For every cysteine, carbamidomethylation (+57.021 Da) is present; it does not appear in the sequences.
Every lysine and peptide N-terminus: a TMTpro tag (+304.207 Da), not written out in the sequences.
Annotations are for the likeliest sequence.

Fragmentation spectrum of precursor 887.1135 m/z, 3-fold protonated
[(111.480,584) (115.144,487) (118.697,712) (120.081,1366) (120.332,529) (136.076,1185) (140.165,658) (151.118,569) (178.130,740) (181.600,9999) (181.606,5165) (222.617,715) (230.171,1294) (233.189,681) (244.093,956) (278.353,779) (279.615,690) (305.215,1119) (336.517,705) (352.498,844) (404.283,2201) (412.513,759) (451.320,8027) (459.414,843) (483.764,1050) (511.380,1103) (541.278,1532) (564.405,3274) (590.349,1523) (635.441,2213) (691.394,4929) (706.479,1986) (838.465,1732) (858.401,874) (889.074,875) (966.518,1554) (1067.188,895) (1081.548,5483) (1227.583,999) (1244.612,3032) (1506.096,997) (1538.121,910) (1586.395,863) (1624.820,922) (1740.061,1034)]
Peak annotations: y1 451.320, b7 1081.548, b4 691.394, y2 564.405, b8 1244.612, y3 635.441, b1 404.283, y4 706.479, b5 838.465, b6 966.518, b3 590.349, F immonium 120.081, Y immonium 136.076, tag ion 305.215, b8-NH3 1227.583, QD internal 244.093
First choice: VADTFQDYFGECSEAAIK (very strong, 99%)
Modifications: only the fixed ones
Formula: C106[13C]14H181N23[15N]4O38S
Precursor mass error: +2.0 ppm
Source protein: AP-3 complex subunit mu-1 (Ap3m1, Q9JKC8)

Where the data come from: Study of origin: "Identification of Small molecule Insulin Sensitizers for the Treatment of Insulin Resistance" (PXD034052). The origin of the sample is Mus musculus. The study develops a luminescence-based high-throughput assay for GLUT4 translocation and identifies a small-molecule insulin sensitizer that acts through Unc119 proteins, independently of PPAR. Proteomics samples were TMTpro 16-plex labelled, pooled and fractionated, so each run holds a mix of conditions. Sample conditions: multiplex: pooled TMTpro-16plex channels of mixed experimental conditions. Digestion was done with trypsin. Fragmentation: HCD; instrument: Orbitrap Eclipse.